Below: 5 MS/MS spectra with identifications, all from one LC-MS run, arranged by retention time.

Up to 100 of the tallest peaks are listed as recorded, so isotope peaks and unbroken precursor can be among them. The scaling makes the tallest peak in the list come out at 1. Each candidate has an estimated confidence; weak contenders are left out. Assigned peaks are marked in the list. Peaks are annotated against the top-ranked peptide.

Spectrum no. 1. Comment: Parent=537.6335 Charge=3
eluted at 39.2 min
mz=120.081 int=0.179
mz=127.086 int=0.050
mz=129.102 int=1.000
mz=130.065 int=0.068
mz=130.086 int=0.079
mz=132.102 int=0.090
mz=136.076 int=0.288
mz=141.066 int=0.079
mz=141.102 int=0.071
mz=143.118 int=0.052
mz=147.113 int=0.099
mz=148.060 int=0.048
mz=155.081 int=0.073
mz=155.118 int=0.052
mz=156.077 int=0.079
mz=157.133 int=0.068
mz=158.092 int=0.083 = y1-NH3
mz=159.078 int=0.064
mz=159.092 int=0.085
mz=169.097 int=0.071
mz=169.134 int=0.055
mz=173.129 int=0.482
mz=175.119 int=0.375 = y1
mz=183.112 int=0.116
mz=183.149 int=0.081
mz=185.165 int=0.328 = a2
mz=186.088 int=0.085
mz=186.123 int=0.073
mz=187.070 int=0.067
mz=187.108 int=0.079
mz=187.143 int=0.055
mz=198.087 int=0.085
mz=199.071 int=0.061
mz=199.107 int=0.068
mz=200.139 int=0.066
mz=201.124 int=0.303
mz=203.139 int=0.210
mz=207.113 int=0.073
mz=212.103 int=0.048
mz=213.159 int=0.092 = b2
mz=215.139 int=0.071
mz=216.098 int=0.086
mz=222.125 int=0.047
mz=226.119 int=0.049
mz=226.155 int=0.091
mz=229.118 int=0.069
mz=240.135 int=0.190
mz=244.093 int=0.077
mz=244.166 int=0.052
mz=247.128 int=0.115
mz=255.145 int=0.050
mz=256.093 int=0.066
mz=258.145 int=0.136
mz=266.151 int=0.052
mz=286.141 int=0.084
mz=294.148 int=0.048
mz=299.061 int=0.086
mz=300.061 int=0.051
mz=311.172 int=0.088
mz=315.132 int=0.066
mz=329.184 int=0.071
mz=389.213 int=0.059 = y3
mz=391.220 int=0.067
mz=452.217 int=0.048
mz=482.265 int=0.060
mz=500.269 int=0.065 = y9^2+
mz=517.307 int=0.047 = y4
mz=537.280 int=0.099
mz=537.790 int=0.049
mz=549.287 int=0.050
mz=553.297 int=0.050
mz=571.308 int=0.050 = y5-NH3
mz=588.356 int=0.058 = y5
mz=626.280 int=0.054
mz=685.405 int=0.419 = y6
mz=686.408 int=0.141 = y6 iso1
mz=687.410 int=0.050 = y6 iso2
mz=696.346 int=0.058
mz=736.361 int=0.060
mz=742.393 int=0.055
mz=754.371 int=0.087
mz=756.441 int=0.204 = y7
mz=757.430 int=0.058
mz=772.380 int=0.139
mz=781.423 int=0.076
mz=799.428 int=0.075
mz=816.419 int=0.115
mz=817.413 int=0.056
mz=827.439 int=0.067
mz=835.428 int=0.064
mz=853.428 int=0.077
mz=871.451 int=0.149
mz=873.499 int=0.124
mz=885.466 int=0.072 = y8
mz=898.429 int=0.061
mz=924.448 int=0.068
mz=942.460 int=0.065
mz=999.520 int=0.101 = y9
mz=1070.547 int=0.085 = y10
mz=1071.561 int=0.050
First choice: LVQSLANEAPAKVDR
Match confidence: almost certain, 99%
Mods: none | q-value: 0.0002 | Stretches of unproven order: L1-V2, Q3-L5, V13-D14

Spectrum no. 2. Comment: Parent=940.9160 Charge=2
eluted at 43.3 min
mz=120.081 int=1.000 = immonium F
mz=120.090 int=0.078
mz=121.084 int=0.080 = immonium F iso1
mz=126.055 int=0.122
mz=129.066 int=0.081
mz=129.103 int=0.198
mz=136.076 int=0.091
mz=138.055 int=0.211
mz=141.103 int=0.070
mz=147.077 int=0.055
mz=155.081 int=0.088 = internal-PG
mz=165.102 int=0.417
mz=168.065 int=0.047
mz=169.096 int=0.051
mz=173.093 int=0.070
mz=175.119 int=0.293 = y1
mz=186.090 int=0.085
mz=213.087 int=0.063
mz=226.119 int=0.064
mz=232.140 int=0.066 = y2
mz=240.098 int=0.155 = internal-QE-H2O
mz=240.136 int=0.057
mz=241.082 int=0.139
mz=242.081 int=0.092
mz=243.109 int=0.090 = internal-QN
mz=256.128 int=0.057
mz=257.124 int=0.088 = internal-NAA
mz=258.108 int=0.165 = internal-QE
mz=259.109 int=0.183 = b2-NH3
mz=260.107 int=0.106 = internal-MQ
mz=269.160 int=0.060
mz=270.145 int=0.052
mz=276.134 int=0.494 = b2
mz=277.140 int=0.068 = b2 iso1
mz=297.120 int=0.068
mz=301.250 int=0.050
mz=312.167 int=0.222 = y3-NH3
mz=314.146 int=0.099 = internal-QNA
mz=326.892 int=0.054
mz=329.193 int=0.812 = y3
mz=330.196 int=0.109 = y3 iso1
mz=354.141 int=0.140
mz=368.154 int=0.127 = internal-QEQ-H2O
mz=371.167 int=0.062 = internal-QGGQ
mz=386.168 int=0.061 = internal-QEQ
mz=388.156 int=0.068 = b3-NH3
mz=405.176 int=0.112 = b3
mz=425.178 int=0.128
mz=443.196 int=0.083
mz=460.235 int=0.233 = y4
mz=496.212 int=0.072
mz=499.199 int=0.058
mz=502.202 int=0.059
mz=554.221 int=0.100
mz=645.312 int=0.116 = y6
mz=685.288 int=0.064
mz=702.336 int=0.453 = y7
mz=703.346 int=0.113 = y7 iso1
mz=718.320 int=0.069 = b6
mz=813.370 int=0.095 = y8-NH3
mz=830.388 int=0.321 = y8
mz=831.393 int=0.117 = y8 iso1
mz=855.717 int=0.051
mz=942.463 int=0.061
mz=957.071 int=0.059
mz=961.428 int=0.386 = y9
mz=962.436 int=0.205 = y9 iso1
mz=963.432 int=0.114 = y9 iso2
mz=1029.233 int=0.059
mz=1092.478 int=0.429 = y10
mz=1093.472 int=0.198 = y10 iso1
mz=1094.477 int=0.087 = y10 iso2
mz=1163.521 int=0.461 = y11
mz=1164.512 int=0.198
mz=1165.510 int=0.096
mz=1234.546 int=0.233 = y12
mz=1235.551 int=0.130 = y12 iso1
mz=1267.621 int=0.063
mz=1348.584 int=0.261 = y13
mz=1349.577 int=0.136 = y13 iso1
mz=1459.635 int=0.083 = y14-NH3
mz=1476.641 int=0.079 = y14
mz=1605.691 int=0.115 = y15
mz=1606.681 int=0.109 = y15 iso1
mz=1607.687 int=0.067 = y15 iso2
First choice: FQEQNAAMMQGGQMPGR
Match confidence: almost certain, 99%
Mods: none | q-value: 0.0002 | Source protein: Mitochondrial import inner membrane translocase subunit (Aud_000214, A0A8H3RPR4) | Stretches of unproven order: F1-Q2, G12-Q13

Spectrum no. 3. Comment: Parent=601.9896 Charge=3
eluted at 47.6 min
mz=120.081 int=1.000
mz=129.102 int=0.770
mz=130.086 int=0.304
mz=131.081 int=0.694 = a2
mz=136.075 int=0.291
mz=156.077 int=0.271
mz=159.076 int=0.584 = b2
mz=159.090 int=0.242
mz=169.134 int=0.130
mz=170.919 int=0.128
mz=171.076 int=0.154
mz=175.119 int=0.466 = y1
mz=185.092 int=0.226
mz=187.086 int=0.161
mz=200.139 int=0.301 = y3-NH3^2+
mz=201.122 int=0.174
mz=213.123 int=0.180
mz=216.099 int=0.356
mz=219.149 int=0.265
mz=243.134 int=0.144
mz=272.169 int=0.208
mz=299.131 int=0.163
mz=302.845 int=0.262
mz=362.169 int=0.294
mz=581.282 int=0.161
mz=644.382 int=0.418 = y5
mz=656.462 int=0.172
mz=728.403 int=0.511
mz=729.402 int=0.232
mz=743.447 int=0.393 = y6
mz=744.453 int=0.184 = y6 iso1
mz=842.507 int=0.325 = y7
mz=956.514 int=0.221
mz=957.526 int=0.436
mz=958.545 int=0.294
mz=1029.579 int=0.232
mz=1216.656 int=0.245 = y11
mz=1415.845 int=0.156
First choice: SATTNLSTADVVNNLKR
Match confidence: highly likely, 90%
Mods: none | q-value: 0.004 | Stretches of unproven order: S1-A2, T3-L6, S7-D10, N13-K16

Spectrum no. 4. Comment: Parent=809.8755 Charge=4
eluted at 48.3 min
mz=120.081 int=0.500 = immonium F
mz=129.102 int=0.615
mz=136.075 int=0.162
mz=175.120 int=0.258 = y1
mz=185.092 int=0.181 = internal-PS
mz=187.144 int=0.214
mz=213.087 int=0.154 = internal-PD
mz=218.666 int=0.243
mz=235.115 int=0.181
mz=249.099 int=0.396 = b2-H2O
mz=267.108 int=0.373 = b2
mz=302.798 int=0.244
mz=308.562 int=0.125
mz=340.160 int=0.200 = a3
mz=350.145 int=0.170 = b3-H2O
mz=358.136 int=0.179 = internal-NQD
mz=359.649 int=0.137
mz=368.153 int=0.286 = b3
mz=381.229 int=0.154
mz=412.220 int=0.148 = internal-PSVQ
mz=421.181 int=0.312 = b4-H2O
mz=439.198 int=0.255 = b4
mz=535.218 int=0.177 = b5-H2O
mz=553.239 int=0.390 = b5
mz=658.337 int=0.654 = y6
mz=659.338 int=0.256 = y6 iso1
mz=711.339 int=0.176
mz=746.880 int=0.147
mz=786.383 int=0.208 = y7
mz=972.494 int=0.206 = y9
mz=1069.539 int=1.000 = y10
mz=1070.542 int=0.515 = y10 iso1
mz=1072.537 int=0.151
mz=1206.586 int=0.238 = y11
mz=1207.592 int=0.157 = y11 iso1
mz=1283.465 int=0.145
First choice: (+42.01)-SHTANPDSFDNGKNQDFIHPSVQPSAPMR
Match confidence: highly likely, 90%
Mods: acetylation on the N-terminus | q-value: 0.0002 | Source protein: Uncharacterized protein (CNMCM8927_006327, A0AAN5YRN0) | Stretches of unproven order: S1-H2, P6-I18, S21-V22, P24-M28

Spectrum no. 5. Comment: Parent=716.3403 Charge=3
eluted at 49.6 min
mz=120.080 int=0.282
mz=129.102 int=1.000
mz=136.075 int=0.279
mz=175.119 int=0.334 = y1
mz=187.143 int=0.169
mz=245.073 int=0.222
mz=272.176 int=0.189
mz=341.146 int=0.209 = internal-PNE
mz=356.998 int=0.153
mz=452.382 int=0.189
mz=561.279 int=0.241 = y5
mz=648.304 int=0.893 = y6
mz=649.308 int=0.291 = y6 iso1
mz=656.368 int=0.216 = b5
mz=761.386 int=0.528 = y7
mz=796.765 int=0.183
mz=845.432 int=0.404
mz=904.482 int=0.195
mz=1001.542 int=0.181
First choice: KIWLDPNEM(+15.99)NEISNANSR
Match confidence: highly likely, 90%
Mods: oxidation on M9 | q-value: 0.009 | Stretches of unproven order: K1-D5, P6-E11, N14-S17

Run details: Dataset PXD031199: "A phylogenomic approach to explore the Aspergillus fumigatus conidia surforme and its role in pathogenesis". The sample: material: conidial surface peptides (trypsin shaving); medium: potato dextrose agar. Proteins were cut into peptides with trypsin. Which instrument? Q Exactive HF.